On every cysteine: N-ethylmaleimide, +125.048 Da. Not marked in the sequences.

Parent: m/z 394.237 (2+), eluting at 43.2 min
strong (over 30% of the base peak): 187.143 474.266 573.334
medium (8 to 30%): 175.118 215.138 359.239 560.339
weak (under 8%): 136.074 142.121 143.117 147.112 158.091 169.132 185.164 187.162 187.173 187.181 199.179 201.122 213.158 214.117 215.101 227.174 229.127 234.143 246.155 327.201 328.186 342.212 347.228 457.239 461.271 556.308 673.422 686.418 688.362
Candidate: TLVDIAR
Match probability: 99%
Chemical formula: C34H62N10O11
Precursor neutral mass: 786.459 Da
Order not shown by the fragments: none
Peak identities:
y_1-NH3	158.091
y_1	175.118
int LV-CO	185.164
a_2	187.143
int LV	213.158
int VD	215.101
b_2	215.138
y_2-NH3	229.127
y_2	246.155
int LVD	328.186
y_3-NH3	342.212
y_3	359.239
y_4-NH3	457.239
y_4	474.266
y_5-NH3	556.308
y_5	573.334
y_6	686.418

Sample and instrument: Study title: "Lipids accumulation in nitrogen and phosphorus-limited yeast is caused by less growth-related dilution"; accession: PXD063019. The study covers Yarrowia lipolytica and Rhodotorula toruloides. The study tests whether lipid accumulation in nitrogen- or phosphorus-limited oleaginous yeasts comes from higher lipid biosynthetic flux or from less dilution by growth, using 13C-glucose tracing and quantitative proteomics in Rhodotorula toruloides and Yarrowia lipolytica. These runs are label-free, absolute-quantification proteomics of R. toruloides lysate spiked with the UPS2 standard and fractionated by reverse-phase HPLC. Conditions of this sample: strain: IFO0880; material: cells; method: label-free data-dependent acquisition, Orbitrap Fusion Lumos. Protein digestion was performed with trypsin. The fragmentation method was HCD.